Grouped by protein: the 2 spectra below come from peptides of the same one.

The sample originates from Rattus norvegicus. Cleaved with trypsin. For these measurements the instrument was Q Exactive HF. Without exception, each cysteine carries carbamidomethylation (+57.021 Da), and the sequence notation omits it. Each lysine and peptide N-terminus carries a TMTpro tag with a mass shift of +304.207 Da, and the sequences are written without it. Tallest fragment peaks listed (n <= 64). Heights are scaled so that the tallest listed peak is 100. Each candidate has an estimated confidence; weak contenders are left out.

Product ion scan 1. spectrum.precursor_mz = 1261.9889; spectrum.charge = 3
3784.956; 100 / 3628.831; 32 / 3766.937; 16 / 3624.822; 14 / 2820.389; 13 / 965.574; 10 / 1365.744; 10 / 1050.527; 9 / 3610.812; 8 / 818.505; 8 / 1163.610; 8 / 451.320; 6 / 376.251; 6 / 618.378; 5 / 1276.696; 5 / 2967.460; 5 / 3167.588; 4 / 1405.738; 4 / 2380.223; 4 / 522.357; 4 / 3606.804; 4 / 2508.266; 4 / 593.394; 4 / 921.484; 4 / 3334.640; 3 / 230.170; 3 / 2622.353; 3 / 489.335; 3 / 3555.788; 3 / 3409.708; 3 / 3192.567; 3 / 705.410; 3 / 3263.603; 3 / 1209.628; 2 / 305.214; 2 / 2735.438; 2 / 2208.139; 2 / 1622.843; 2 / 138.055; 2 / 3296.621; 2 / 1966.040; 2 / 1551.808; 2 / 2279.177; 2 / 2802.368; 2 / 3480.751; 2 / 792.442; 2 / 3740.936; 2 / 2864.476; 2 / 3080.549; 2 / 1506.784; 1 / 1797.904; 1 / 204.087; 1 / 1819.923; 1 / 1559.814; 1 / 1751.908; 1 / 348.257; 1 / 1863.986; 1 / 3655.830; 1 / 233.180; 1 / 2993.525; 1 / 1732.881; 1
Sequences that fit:
  ALESSEELLETANQTLQAADREDFPQAAK	0.99
Labelled peaks:
ion	m/z
cleaved tag	305.214
a1+	348.257
b1+	376.251
y1+	451.320
b2+	489.335
y2+	522.357
y3+	593.394
b3+	618.378
b4+	705.410
b5+	792.442
y5+	818.505
b6+	921.484
y6+	965.574
b7+	1050.527
b8+	1163.610
b9+	1276.696
y9+	1365.744
b10+	1405.738
b11+	1506.784
y11+	1551.808
b12-H2O+	1559.814
y12+	1622.843
y13-H2O+	1732.881
b14+	1819.923
y14+	1863.986
y20+	2508.266
b23-NH3+	2802.368

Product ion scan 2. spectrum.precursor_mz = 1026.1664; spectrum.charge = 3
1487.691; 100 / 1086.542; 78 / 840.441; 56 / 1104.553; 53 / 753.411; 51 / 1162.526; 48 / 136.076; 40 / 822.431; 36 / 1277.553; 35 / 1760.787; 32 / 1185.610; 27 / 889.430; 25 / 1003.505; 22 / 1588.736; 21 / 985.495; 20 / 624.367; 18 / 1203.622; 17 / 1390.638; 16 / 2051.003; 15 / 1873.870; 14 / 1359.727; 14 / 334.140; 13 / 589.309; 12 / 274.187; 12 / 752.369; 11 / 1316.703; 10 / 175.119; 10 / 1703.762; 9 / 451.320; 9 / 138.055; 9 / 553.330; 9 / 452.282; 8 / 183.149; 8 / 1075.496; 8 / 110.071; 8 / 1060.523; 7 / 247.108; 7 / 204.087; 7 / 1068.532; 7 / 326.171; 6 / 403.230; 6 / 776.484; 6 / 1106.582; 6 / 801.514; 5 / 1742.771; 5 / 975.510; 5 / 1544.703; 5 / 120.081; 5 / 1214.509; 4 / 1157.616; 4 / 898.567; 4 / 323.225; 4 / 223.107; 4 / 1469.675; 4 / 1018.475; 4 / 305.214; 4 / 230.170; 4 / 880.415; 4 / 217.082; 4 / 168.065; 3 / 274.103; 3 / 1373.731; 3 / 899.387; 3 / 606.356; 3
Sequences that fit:
  FTAESYTVLGDTPIDSGEHYWEVR	0.99
Labelled peaks:
ion	m/z
immonium H	110.071
immonium F	120.081
immonium Y	136.076
y1+	175.119
int ES	217.082
int GDT	274.103
y2+	274.187
cleaved tag	305.214
int PID	326.171
y3+	403.230
b1+	452.282
b2+	553.330
y4+	589.309
b3-H2O+	606.356
b3+	624.367
y5+	752.369
b4+	753.411
b5-H2O+	822.431
b5+	840.441
y6+	889.430
a6+	975.510
b6-H2O+	985.495
b6+	1003.505
y7+	1018.475
y8+	1075.496
b7-H2O+	1086.542
b7+	1104.553
y9+	1162.526
b8-H2O+	1185.610
b8+	1203.622
y10+	1277.553
b9+	1316.703
b10+	1373.731
y11+	1390.638
y12-H2O+	1469.675
y12+	1487.691
y13+	1588.736
y14+	1703.762
y15-H2O+	1742.771
y15+	1760.787
y16+	1873.870

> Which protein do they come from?
Fibronectin type III and SPRY domain-containing protein 1 (Fsd1, A0A9K3Y875).

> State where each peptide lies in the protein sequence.
ALESSEELLETANQTLQAADREDFPQAAK (90-118), FTAESYTVLGDTPIDSGEHYWEVR (338-361).

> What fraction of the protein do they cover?
53 of the 496 residues, or 11%.